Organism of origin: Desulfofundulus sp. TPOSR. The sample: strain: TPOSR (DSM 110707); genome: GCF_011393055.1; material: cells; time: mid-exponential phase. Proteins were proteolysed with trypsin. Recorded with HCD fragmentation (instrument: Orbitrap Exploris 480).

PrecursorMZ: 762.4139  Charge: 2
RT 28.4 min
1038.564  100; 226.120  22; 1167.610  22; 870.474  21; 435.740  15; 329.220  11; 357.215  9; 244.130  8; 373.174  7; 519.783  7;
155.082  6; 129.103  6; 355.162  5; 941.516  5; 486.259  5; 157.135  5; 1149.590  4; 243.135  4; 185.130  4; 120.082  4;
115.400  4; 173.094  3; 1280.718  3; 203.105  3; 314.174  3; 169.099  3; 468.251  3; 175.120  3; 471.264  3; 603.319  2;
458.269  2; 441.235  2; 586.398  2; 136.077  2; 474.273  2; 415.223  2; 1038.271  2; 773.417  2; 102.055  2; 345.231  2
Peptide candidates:
- ATAIEPAPGLEELGR [99%]
Explained intensity: 88%; Bonds covered: 11 of 14; Observed mass: 1522.813 Da; Termini: one end was not made by the enzyme
Identified fragments: 175.120: y1 +R; 345.231: y3 +LG; 474.273: y4 +E; 603.319: y5 +E; 773.417: y7 +GL; 870.474: y8 +P; 435.740: y8(2+); 941.516: y9 +A; 471.264: y9(2+); 1038.564: y10 +P; 519.783: y10(2+); 1167.610: y11 +E; 1280.718: y12 +I; 173.094: b2 +AT; 244.130: b3 +A; 357.215: b4 +I; 486.259: b5 +E; 1149.590: y11-18; 155.082: b2-18; 226.120: b3-18; 468.251: b5-18; 329.220: a4; 157.135: int. AI-28; 169.099: int. PA; 185.130: int. AI; 243.135: int. IE; 314.174: int. AIE; 415.223: int. TAIE; 102.055: imm(E)